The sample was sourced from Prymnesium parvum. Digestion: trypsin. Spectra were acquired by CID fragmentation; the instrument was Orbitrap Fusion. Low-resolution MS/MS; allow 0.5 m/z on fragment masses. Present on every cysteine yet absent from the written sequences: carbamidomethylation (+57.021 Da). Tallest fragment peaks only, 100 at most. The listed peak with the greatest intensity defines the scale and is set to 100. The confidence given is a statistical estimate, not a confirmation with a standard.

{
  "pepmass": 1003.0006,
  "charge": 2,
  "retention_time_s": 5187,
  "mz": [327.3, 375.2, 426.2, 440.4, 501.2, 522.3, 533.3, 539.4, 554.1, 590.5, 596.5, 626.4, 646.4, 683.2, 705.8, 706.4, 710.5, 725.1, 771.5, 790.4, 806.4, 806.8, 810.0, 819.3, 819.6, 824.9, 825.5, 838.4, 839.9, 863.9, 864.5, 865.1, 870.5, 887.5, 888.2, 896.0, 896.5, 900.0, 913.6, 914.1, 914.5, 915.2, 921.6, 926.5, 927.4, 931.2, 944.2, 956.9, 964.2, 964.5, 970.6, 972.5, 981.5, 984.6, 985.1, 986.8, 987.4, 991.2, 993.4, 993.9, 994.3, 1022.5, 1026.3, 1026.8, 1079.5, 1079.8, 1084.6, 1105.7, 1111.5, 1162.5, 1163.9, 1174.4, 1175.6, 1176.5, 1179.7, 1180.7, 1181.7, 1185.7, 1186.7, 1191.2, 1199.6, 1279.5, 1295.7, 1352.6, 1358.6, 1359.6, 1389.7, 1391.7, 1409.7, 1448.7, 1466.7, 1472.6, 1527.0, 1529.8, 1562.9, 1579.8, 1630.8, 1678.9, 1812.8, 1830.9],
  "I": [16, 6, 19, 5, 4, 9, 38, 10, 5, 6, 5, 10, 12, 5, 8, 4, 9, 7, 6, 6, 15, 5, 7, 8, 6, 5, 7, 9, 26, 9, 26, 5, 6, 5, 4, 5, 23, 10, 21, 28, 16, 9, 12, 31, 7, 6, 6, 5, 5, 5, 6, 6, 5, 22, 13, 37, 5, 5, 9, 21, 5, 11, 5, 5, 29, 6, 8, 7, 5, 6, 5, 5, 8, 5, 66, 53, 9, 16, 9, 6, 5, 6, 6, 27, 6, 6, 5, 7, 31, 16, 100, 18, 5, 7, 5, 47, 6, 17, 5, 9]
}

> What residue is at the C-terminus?
Arginine, i.e. R.

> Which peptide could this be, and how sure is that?
NVIVIGGGDTGTDCIGTSLR
Match probability: 0.99

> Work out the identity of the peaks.
| m/z | ion |
|---|---|
| 327.3 | b3 |
| 375.2 | y3 |
| 426.2 | b4 |
| 522.3 | b5-NH3 |
| 533.3 | y5 |
| 539.4 | b5 |
| 596.5 | b6 |
| 646.4 | y6 |
| 710.5 | b8 |
| 790.4 | y16++ |
| 806.4 | y7 |
| 825.5 | b9 |
| 839.9 | y17++ |
| 896.5 | y18++ |
| 921.6 | y8 |
| 926.5 | b10 |
| 927.4 | b10 isotope |
| 993.9 | parent-H2O++ |
| 1022.5 | y9 |
| 1079.5 | y10 |
| 1084.6 | b12 |
| 1162.5 | y11-H2O |
| 1199.6 | b13 |
| 1295.7 | y12 |
| 1352.6 | y13 |
| 1359.6 | b14 |
| 1391.7 | y14-H2O |
| 1409.7 | y14 |
| 1448.7 | y15-H2O |
| 1466.7 | y15 |
| 1472.6 | b15 |
| 1529.8 | b16 |
| 1579.8 | y16 |
| 1630.8 | b17 |
| 1678.9 | y17 |
| 1812.8 | b19-H2O |
| 1830.9 | b19 |

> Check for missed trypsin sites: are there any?
There are none.

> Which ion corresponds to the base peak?
The signal at m/z 1466.7 corresponds to y15, namely the last 15 residues (GGGDTGTDCIGTSLR), charge 1+.